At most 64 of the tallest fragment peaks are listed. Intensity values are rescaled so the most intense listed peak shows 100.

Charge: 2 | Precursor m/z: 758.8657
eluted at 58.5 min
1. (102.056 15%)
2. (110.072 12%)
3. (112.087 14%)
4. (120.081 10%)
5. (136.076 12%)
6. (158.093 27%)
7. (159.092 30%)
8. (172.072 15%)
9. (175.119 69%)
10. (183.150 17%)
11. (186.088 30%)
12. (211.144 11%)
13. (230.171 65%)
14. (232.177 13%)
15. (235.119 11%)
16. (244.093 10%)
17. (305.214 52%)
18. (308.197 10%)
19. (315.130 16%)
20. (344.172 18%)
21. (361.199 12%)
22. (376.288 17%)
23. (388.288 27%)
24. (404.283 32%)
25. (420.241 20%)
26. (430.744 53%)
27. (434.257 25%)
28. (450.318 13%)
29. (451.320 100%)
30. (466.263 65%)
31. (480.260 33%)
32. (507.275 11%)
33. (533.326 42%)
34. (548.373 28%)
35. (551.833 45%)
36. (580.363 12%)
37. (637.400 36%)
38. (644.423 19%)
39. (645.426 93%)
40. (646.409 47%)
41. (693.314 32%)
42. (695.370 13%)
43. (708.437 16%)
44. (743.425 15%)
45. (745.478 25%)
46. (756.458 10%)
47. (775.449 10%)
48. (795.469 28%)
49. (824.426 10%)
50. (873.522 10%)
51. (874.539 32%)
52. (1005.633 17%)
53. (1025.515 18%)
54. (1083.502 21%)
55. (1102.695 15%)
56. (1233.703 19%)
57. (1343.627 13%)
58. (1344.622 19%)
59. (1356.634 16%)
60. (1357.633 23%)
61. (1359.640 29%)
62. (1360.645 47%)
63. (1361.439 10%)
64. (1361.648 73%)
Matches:
1) [TMTpro]-EFNESNMWR - 0.90
Mods: a TMTpro tag on the N-terminus
Formula: C60[13C]7H98N16[15N]2O20S
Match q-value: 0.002
Neutral mass: 1515.717 Da
Stretches of unproven order: F2-N3, S5-M7
Ion assignments: E immonium at 102.06; R-NH3 immonium at 112.09; F immonium at 120.08; y1-NH3 at 158.09; W immonium at 159.09; y1 at 175.12; tag ion at 305.21; y2-NH3 at 344.17; y2 at 361.20; b1 at 434.26; y5 at 693.31; b3 at 695.37

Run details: Sample from Arabidopsis thaliana. Conditions of this sample: material: seedlings; medium: MS solid medium. Proteins were proteolysed with trypsin. Run on Q Exactive HF, fragmented with HCD.